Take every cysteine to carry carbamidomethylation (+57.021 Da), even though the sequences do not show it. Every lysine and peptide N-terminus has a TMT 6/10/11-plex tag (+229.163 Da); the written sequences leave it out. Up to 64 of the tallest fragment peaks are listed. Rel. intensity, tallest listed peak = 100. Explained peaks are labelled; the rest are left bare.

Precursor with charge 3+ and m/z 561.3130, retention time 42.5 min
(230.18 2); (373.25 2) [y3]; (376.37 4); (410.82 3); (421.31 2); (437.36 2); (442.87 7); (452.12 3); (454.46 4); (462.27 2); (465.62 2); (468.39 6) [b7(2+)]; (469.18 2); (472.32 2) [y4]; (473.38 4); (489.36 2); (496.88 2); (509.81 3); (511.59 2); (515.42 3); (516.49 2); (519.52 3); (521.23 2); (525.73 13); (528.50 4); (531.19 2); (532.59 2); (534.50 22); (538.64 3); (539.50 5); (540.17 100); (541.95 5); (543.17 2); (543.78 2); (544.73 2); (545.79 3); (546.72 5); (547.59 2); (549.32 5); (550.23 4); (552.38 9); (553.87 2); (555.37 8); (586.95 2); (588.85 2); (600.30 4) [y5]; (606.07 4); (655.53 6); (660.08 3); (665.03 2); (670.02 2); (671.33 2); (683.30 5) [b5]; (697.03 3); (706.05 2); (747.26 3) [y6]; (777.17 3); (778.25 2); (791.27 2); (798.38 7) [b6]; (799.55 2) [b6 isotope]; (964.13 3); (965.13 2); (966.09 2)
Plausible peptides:
1. LVLAGDHM(ox)QVTPR, 99%
Calculated monoisotopic mass: 1680.9184 Da
Error: -0.7 ppm
Intensity explained: 9%
Bonds covered: 6 of 12
Protein's organism: Homo sapiens
Order taken from the database: L1-G5, T11-R13

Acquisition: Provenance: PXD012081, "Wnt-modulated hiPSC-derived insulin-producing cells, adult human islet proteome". Sample source (organism): Homo sapiens. Recorded for this sample: run type: fraction series; material: hiPSC-derived pancreatic endocrine cells and adult pancreatic islets (mixed in TMT pool); extract: basic pH reversed-phase peptide fraction. Enzyme: trypsin. The spectra come from Orbitrap Fusion, and fragmentation was by CID. MS2 resolution: low (0.5 m/z tolerance).